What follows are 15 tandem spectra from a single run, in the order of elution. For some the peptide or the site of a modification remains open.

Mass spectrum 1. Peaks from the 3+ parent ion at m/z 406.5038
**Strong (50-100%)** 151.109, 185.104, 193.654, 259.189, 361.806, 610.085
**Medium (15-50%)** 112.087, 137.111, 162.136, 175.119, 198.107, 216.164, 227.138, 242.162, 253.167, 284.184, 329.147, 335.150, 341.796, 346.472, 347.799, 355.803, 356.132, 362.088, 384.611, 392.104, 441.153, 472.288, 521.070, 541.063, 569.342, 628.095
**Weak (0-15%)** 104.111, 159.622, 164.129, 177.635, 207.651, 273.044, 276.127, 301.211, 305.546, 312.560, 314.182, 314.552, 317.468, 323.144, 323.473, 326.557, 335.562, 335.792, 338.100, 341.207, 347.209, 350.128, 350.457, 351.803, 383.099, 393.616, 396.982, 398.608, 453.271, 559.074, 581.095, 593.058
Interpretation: no confident match
Observed mass: 1216.490 Da

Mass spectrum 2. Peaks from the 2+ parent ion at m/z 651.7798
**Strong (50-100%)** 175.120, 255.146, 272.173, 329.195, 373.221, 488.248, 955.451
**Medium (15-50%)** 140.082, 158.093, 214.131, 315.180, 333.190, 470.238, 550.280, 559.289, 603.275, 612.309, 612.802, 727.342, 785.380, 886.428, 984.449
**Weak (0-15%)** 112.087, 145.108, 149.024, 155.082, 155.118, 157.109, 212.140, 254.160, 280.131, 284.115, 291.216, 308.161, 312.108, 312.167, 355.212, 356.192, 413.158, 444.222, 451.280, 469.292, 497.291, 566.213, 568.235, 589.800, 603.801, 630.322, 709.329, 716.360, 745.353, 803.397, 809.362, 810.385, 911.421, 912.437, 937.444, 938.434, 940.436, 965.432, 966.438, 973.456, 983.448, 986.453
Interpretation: unknown
Observed mass: 1301.545 Da

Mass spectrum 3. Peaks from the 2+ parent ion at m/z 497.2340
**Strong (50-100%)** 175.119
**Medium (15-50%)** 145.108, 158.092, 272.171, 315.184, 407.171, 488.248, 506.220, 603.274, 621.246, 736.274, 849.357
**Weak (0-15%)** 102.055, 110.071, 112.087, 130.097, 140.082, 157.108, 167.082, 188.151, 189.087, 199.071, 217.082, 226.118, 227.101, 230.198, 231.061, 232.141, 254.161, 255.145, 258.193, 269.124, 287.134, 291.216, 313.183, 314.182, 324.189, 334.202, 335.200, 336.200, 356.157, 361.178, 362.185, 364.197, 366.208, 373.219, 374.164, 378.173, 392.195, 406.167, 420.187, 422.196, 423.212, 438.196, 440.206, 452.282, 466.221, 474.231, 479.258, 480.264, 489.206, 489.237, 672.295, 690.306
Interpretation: (itraq4)-LDDDSER, highly likely
PTMs: an iTRAQ 4-plex tag on the N-terminus; Theoretical neutral mass: 992.4533 Da; Cleavages seen: 6 of 6; Observed mass: 992.453 Da; Stretches of unproven order: none
Peak annotations:
mz,ion
175.119,y1
506.220,y4
621.246,y5
736.274,y6
258.193,b1
373.219,b2
488.248,b3
603.274,b4
690.306,b5
157.108,y1-18
158.092,y1-17
287.134,y2-17
374.164,y3-17
672.295,b5-18
230.198,a1
189.087,int SE-28
199.071,int SE-18
217.082,int SE
231.061,int DD
102.055,imm E
112.087,imm R-17
145.108,tag ion

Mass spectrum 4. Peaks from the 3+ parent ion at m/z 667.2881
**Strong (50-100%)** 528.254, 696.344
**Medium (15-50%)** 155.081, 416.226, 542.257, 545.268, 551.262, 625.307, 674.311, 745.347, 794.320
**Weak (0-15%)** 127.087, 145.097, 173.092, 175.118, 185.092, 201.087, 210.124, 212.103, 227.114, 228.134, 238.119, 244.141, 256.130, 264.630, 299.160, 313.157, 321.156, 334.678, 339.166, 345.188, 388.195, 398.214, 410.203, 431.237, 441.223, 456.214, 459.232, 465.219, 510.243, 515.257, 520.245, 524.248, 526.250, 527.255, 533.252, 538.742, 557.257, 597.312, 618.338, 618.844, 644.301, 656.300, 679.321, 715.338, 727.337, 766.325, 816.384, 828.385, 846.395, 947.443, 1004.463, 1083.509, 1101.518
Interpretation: unidentified
Observed mass: 1998.842 Da

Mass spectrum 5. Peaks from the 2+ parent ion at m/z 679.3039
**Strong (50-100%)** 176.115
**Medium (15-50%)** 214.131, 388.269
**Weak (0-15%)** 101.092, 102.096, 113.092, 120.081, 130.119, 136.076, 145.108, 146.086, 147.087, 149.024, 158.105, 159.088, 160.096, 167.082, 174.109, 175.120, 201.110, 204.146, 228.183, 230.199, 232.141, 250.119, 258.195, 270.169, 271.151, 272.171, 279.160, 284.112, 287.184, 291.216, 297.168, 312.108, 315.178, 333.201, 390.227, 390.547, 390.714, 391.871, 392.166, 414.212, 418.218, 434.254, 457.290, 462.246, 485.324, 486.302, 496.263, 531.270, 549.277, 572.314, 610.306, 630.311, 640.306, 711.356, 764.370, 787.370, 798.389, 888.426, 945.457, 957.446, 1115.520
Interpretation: (ac)-AENSVLT(ph)STTGR, less likely or (ac)-AENS(ph)VLTSTTGR, less likely or (ac)-AENSVLTS(ph)TTGR, less likely
Localization is not certain.
Observed mass: 1356.593 Da
Peak annotations (first sequence):
mz,ion
175.120,y1
232.141,y2
333.201,y3
1115.520,y10
214.131,y2-18
315.178,y3-18
630.311,p-98(2+)

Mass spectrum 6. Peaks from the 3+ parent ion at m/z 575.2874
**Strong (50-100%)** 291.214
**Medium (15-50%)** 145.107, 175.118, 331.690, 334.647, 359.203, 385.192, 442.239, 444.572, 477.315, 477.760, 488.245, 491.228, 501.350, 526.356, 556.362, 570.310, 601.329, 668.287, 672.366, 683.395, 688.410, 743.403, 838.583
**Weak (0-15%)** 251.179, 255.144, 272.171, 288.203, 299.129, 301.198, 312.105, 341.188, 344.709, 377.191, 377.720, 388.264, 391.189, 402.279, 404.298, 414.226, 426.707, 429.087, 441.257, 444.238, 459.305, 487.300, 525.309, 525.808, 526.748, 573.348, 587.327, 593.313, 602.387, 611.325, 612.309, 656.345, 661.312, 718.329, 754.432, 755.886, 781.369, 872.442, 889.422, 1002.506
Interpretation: (itraq4)-LT(ph)K(itraq4)TAATS(ph)GRGGR, less likely or (itraq4)-LTK(itraq4)T(ph)AATS(ph)GRGGR, less likely or (itraq4)-LT(ph)K(itraq4)TAAT(ph)SGRGGR, less likely or (itraq4)-GFLEAPS(ph)C(cam)HPIK(itraq4), less likely
Observed mass: 1722.840 Da
Peak annotations (first sequence):
mz,ion
175.118,y1
442.239,b5(2+)
477.760,b6(2+)
718.329,b10(2+)
672.366,y7-98
743.403,y8-98
683.395,a3
145.107,tag ion

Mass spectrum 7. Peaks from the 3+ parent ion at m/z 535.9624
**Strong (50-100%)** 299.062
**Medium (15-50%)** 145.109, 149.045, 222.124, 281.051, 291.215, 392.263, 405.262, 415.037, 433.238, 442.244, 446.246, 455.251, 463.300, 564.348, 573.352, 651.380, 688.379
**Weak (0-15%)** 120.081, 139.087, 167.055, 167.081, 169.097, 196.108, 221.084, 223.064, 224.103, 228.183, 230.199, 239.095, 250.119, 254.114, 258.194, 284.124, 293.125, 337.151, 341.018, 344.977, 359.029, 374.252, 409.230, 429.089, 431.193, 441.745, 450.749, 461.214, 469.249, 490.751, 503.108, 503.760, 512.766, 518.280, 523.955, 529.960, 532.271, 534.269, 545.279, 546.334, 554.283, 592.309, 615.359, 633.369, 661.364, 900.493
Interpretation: unassigned
Observed mass: 1604.865 Da

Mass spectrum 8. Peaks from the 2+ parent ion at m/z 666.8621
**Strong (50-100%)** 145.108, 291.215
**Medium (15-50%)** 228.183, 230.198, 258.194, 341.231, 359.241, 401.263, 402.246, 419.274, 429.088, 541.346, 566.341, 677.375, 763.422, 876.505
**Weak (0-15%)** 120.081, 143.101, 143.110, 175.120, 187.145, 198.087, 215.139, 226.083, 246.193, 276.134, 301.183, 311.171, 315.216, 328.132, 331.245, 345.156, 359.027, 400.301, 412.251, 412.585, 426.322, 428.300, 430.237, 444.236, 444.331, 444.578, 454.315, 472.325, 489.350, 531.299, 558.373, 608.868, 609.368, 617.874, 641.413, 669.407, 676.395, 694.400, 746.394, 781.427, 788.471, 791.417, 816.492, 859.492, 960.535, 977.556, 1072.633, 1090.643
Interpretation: (itraq4)-LTLS(ph)QFQK(itraq4), almost certain
PTMs: an iTRAQ 4-plex tag on the N-terminus, phosphorylation on S4 and an iTRAQ 4-plex tag on K8; Theoretical neutral mass: 1331.7094 Da; Cleavages seen: 7 of 7; Observed mass: 1331.710 Da; Stretches of unproven order: none
Peak annotations:
mz,ion
291.215,y1
419.274,y2
566.341,y3
694.400,y4
258.194,b1
359.241,b2
472.325,b3
401.263,y2-18
402.246,y2-17
676.395,y4-18
677.375,y4-17
763.422,y5-98
876.505,y6-98
977.556,y7-98
341.231,b2-18
454.315,b3-18
541.346,b4-98
669.407,b5-98
230.198,a1
331.245,a2
444.331,a3
617.874,p-98(2+)
187.145,int TL-28
215.139,int TL
276.134,int QF
120.081,imm F
145.108,tag ion

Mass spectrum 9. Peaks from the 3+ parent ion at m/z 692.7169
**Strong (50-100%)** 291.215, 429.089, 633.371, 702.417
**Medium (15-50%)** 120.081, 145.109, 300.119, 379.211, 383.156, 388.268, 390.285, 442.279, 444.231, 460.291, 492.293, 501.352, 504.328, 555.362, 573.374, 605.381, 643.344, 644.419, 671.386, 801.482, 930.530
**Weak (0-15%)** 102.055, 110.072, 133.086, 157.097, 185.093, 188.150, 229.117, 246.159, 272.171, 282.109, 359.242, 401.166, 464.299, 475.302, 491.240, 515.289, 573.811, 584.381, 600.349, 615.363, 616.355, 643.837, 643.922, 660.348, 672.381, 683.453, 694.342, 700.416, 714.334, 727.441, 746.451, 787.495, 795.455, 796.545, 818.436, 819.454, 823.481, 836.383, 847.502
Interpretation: (itraq4)-TITLEVEPSDTIENVK(itraq4), almost certain
PTMs: an iTRAQ 4-plex tag on the N-terminus and an iTRAQ 4-plex tag on K16; Theoretical neutral mass: 2075.1242 Da; Cleavages seen: 13 of 15; Observed mass: 2075.129 Da; Stretches of unproven order: P8-D10
Peak annotations:
mz,ion
291.215,y1
390.285,y2
504.328,y3
633.371,y4
746.451,y5
847.502,y6
573.811,y9(2+)
246.159,b1
359.242,b2
460.291,b3
573.374,b4
702.417,b5
801.482,b6
930.530,b7
615.363,y4-18
442.279,b3-18
555.362,b4-18
157.097,int PS-28
185.093,int PS
229.117,int EV
282.109,int PSD-18
300.119,int PSD
401.166,int PSDT
102.055,imm E
145.109,tag ion
616.355,y4-18 M+1

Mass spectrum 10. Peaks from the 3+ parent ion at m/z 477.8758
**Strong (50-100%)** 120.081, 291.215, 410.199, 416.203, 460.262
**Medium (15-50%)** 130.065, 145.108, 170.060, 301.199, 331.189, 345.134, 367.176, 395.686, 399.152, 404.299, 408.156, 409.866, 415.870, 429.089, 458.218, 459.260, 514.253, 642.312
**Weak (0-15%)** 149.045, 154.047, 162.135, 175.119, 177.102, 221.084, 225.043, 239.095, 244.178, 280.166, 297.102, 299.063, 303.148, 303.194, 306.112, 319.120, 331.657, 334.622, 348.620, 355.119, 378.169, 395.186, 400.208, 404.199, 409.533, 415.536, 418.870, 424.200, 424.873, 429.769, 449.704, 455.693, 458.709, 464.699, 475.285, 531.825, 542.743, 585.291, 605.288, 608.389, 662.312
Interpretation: (itraq4)-WS(ph)GSPC(cam)SRNR at M+1, less likely or (itraq4)-SPSPEFS(ph)GM(ox)PR, less likely
The fragments do not clearly separate these candidates.
Observed mass: 1430.606 Da (M+1 peak)
Peak annotations (first sequence):
mz,ion
175.119,y1
395.186,y6(2+)
331.189,b1
458.218,y8-18(2+)
458.709,y8-17(2+)
400.208,b2-98
303.194,a1
145.108,tag ion
395.686,y6(2+) M+1

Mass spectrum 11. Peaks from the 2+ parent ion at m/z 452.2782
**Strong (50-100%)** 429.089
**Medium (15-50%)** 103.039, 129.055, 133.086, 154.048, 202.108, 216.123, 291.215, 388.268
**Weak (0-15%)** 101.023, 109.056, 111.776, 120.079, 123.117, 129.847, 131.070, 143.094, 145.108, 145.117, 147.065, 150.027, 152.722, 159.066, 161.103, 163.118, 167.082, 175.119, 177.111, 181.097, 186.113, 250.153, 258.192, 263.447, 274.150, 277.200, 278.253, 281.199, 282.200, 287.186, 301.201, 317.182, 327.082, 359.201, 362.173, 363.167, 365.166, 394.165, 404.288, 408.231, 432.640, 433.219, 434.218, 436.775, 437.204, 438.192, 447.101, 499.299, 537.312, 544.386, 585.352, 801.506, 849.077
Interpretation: not identified
Observed mass: 902.542 Da

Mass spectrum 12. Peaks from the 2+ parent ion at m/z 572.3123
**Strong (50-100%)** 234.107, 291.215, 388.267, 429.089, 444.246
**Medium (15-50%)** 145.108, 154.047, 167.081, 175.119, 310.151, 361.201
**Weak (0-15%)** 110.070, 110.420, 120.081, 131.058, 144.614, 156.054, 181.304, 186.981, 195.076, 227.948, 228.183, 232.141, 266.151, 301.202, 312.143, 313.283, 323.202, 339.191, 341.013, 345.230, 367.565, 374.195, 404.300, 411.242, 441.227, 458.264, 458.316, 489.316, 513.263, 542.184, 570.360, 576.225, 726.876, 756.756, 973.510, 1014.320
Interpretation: none found
Observed mass: 1142.610 Da

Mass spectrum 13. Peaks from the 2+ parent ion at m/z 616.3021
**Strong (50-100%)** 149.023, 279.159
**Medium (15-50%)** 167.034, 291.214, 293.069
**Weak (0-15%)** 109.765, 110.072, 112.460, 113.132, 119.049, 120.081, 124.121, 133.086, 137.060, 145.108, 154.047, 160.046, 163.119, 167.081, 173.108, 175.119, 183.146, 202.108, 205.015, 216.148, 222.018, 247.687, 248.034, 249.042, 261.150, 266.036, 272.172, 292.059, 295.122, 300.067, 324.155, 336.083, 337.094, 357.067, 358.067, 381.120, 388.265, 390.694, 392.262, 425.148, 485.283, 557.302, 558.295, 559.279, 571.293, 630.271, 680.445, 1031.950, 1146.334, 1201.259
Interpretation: no confident match
Observed mass: 1230.590 Da

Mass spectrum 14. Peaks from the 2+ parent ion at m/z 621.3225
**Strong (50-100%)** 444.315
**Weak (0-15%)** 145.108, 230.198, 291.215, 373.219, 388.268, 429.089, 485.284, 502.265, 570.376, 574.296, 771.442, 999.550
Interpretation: (itraq4)-IDSNIS(ph)PK(itraq4), highly likely
PTMs: an iTRAQ 4-plex tag on the N-terminus, phosphorylation on S6 and an iTRAQ 4-plex tag on K8; Theoretical neutral mass: 1240.6308 Da; Cleavages seen: 4 of 7; Observed mass: 1240.630 Da; Stretches of unproven order: I1-D2, S3-N4, I5-S6
Peak annotations:
mz,ion
291.215,y1
388.268,y2
373.219,b2
574.296,b4
570.376,y4-98
771.442,y6-98
230.198,a1
145.108,tag ion

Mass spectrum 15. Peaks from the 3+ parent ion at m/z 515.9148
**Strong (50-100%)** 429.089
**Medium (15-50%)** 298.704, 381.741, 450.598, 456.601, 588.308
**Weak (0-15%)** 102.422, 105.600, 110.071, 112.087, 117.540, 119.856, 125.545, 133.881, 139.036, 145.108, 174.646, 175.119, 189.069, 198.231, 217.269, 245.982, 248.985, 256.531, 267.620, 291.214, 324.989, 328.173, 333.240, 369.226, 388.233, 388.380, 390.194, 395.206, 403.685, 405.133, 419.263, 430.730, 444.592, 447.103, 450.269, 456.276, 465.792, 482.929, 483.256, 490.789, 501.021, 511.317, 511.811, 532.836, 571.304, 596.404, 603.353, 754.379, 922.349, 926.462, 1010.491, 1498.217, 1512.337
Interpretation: not identified
Observed mass: 1544.723 Da

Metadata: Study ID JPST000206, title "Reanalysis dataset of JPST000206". Taxon: Homo sapiens. The sample: strain: HCT116; material: cells; extract: IMAC phosphopeptide enrichment; itraq mix: metastatic clone (116, 117) and non-metastatic parent clone (114, 115). The sample was digested using trypsin. Spectra from LTQ Orbitrap Velos.